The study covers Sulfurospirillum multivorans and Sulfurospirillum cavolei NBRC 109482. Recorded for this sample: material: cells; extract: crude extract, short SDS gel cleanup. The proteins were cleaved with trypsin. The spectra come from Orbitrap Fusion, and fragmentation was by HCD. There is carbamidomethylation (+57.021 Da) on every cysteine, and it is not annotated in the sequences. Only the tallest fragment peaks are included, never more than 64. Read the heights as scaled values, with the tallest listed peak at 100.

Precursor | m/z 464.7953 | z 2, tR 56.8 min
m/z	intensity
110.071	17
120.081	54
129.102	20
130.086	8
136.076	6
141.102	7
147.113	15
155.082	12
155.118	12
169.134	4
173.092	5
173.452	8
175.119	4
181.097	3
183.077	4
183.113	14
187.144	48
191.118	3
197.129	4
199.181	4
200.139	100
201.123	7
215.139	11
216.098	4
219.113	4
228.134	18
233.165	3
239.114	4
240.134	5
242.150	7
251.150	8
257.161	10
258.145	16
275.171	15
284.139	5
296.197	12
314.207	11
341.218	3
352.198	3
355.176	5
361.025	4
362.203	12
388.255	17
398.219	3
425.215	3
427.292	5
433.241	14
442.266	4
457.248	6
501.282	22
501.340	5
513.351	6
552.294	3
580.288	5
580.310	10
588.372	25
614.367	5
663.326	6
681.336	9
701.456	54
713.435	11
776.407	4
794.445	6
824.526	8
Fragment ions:
y1 147.113
y2 275.171
y3 388.255
y4 501.340
y5 588.372
y6 701.456
b2 228.134
b3 341.218
y1-H2O 129.102
y1-NH3 130.086
y2-H2O 257.161
y2-NH3 258.145
a2 200.139
int. ILS-H2O 296.197
int. ILS 314.207
int. ILSI 427.292
int. SILQ 442.266
What it could be:
* NILSILQK, probability 99%
Modified residues: none; Elemental formula: C42H77N11O12; Share of listed intensity explained: 45%; Bond coverage: 6 of 7; Source protein: Deoxyguanosinetriphosphate triphosphohydrolase (dgt, A0AA86DZG8); Protein positions: 75-82; Organism: Sulfurospirillum multivorans; Observed mass: 927.576 Da; Residues whose order the peaks leave open: N1-I2